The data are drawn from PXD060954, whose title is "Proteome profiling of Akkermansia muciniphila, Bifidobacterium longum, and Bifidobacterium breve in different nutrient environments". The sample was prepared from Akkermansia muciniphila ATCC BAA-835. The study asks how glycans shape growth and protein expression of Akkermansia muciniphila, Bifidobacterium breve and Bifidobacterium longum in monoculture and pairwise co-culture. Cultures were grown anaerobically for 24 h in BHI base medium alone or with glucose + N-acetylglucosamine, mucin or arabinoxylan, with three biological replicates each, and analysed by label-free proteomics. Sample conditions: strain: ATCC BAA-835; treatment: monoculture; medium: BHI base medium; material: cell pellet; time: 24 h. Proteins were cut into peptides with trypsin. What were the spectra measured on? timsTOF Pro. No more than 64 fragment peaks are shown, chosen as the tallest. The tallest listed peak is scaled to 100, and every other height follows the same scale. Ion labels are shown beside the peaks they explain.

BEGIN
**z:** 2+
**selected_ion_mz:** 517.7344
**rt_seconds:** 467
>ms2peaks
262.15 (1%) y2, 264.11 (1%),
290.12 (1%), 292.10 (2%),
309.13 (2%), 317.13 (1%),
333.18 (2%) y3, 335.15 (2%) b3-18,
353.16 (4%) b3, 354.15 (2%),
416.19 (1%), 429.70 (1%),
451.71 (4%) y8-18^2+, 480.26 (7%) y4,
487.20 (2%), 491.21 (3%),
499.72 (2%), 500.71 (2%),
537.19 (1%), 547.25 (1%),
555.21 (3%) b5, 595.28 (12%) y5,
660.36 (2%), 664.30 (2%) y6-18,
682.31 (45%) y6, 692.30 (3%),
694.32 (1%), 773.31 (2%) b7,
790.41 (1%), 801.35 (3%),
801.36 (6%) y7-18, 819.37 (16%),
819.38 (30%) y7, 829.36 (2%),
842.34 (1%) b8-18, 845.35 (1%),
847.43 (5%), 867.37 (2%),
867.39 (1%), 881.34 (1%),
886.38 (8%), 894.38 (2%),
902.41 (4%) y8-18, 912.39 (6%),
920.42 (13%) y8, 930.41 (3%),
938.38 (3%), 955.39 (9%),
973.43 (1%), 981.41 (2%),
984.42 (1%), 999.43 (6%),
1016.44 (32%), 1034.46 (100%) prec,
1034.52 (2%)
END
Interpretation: NTHSDFASR [0.99]
Calculated mass: 1033.4577 Da
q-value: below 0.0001
Source protein: Glycine dehydrogenase (decarboxylating) (gcvP, B2UNH4)
Location: 2-10
Observed mass: 1033.454 Da
Residues the ladder does not order: S8-R9